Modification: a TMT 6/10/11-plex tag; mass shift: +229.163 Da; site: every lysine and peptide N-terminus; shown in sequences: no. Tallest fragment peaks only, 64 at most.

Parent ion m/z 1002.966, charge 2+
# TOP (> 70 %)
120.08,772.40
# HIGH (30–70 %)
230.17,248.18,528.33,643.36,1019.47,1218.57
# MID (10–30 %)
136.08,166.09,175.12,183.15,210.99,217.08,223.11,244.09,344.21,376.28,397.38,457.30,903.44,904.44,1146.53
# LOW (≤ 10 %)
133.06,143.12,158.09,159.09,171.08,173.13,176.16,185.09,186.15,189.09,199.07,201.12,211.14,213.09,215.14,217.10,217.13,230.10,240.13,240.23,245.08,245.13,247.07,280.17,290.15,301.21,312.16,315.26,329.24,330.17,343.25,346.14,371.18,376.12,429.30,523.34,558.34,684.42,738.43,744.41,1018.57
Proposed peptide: NIADEMDQAFSELSGF at M+2 - 98%
Modifications: only the fixed ones; Calculated mass: 2001.9193 Da; Backbone bonds with an ion: 9 of 15; Stretches of unproven order: D7-Q8, A9-S14
Marked peaks: 772.40 [b5], 120.08 [immonium F], 230.17 [whole tag], 643.36 [b4], 528.33 [b3], 457.30 [b2], 1146.53 [b8], 344.21 [b1], 904.44 [b6 13C], 244.09 [int. DQ], 217.08 [int. SE], 166.09 [y1], 903.44 [b6], 223.11 [y2], 201.12 [int. LS], 429.30 [a2], 744.41 [a5], 245.08 [int. DE], 199.07 [int. SE-H2O], 247.07 [int. MD], 312.16 [int. SEL-H2O], 330.17 [int. SEL], 376.12 [int. DEM], 173.13 [int. LS-CO], 189.09 [int. SE-CO]

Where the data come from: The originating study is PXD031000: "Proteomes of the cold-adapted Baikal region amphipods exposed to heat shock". The digestion used trypsin. The instrument used was Q Exactive. The peak lists were processed by MaxQuant, which moves fragments of known charge to their 1+ m/z.